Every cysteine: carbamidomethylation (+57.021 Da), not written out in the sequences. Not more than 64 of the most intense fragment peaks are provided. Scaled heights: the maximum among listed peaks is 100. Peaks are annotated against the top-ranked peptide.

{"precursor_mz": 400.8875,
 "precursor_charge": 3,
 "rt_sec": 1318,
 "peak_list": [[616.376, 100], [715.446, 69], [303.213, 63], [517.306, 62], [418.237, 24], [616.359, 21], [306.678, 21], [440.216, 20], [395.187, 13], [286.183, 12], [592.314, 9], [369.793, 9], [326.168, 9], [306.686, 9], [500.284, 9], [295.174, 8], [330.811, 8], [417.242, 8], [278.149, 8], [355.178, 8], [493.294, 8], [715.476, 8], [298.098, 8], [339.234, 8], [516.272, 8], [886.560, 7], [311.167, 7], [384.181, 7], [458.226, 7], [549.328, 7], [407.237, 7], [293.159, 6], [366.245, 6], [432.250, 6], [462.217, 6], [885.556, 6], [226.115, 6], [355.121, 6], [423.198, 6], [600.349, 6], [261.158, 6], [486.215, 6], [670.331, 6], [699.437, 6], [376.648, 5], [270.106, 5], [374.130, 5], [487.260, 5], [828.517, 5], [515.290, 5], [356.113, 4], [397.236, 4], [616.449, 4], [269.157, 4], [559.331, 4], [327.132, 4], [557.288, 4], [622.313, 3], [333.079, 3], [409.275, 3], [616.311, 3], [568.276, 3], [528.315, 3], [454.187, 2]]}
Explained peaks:
y2	303.213
y3	418.237
y4	517.306
y5	616.376
y6	715.446
y7	828.517
y8	885.556
b5	486.215
y2-NH3	286.183
y4-NH3	500.284
b3-H2O	298.098
b4-H2O	355.121
a5	458.226
Potential peptides:
1. EADGIVVVDKR | 99%
Modifications: none; Elemental formula: C51H89N15O18; Precursor mass error: -8.6 ppm

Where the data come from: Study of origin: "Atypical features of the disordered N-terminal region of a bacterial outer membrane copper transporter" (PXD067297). Species of origin: Caulobacter vibrioides NA1000. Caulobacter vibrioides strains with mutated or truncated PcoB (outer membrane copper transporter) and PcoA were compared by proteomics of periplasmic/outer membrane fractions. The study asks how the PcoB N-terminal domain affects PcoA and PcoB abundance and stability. Experimental condition: strain: NA1000; medium: PYE. The peptides come from proteins digested with trypsin. Instrument for these spectra: timsTOF Pro.